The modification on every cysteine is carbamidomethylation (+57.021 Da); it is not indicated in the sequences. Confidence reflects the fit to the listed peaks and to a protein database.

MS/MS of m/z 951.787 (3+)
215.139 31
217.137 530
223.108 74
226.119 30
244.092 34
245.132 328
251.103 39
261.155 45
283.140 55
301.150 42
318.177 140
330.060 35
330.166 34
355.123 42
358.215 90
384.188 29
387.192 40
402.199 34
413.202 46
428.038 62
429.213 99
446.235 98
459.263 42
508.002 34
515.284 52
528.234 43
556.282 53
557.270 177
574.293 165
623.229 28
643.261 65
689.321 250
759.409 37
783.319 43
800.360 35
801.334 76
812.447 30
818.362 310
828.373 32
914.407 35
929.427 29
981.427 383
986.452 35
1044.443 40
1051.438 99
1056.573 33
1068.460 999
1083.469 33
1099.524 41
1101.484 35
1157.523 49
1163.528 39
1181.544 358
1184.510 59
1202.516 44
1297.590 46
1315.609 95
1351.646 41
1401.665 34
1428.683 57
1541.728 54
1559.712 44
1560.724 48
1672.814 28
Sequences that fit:
* MILTDGKPTVDDDTGLISYEDQQGNK (secure)
Calculated mass: 2852.3386 Da | Explained intensity: 80% | Bond coverage: 17 of 25 | Precursor neutral mass: 2852.339 Da
Assignments: y2 261.155 | y3 318.177 | y4 446.235 | y6 689.321 | y7 818.362 | y8 981.427 | y9 1068.460 | y10 1181.544 | y12 1351.646 | b2 245.132 | b3 358.215 | b4 459.263 | b5 574.293 | b7 759.409 | b10 1056.573 | b13 1401.665 | b15 1559.712 | b16 1672.814 | y3-NH3 301.150 | y4-NH3 429.213 | y5-NH3 557.270 | y7-H2O 800.360 | y7-NH3 801.334 | y9-NH3 1051.438 | y10-H2O 1163.528 | b5-H2O 556.282 | a2 217.137 | int(LT) 215.139 | int(SY-CO) 223.108 | int(DQ) 244.092 | int(SY) 251.103 | int(LTD) 330.166 | int(TDGK) 402.199 | int(PTVD) 413.202 | int(PTVDDD) 643.261 | b15 isotope 1560.724

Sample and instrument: The peptides result from digestion with trypsin.